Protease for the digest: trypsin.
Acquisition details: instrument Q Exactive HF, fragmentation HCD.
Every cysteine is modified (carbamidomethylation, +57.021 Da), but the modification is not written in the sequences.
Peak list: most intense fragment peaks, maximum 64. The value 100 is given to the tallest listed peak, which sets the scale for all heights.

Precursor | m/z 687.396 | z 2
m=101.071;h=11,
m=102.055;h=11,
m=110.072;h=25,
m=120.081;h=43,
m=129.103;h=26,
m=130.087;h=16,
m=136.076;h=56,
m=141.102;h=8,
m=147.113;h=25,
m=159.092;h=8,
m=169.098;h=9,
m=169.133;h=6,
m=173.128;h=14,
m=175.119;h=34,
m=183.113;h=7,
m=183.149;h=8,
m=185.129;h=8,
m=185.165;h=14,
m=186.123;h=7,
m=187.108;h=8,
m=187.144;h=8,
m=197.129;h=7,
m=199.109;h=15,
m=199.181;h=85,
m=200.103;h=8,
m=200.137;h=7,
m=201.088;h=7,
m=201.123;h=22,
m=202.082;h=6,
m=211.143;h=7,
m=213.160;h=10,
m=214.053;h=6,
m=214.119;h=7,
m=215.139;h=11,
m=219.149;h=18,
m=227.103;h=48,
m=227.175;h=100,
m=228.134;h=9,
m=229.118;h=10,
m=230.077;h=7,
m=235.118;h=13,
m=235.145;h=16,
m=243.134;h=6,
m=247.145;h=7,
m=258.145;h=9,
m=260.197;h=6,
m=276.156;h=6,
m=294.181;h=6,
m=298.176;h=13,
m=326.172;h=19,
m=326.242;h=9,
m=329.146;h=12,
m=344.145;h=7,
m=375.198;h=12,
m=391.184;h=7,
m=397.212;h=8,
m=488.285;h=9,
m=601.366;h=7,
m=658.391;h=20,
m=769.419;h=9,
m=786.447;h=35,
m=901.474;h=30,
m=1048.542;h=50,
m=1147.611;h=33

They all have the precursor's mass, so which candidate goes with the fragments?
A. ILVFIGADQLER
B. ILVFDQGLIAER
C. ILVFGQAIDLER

It's B: ILVFDQGLIAER. Matches (b and y ions) = 6 for A, 11 for B and 7 for C.

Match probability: 99%
Peak assignments: 175.119 = y1 +R, 375.198 = y3 +AE, 488.285 = y4 +I, 601.366 = y5 +L, 658.391 = y6 +G, 786.447 = y7 +Q, 901.474 = y8 +D, 1048.542 = y9 +F, 1147.611 = y10 +V, 227.175 = b2 +IL, 326.242 = b3 +V, 769.419 = y7-NH3, 199.181 = a2, 185.129 = internal IA, 185.165 = internal LV-CO, 201.088 = internal AE, 213.160 = internal LV, 219.149 = internal VF-CO, 247.145 = internal VF, 101.071 = imm Q, 102.055 = imm E, 120.081 = imm F